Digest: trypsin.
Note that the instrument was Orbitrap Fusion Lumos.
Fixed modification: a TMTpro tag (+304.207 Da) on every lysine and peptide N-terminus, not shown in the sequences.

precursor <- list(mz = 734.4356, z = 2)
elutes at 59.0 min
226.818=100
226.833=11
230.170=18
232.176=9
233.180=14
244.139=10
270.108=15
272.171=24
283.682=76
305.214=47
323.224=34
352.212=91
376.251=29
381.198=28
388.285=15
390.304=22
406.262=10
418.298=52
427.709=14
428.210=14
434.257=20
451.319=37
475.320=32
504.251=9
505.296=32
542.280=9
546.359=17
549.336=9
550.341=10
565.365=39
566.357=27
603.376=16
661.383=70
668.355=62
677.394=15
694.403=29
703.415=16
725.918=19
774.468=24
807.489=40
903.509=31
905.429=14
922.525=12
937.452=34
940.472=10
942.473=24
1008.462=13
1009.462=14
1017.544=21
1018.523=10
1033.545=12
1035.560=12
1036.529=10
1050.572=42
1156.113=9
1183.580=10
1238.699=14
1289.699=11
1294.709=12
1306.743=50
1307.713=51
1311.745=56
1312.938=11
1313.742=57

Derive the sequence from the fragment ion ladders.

From precursor m/z 734.4356 and charge 2+, the neutral mass comes to 1466.857 Da.

y series, read from the C-terminus, beginning at water plus a proton (19.018):
y1 451.319: +432.301 = K(+304.21)
y2 565.365: +114.046 = N
y3 694.403: +129.038 = E
y4 807.489: +113.086 = L/I
y5 922.525: +115.036 = D
y6 1050.572: +128.047 = Q
From the final y ion to the whole peptide (MH+): 417.29 = L/I with the terminal +304.21

b ladder, read from the N-terminal end, beginning with a proton (1.007):
b1 418.298: +417.291 = L/I with the terminal +304.21
b2 546.359: +128.061 = Q
b3 661.383: +115.024 = D
b4 774.468: +113.085 = L/I
b5 903.509: +129.041 = E
b6 1017.544: +114.035 = N
The whole peptide (MH+ - H2O) lies 432.31 above the last b ion, matching K(+304.21)

The peptide IQDLENK is the match, with a theoretical mass of 1466.859 Da. These steps cannot tell L from I.

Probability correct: 99%
Peak assignments: y1 451.319; y2 565.365; y3 694.403; y4 807.489; y5 922.525; y6 1050.572; b1 418.298; b2 546.359; b3 661.383; b4 774.468; b5 903.509; b6 1017.544; y6-NH3 1033.545; a1 390.304; precursor-NH3²⁺ 725.918; whole tag 305.214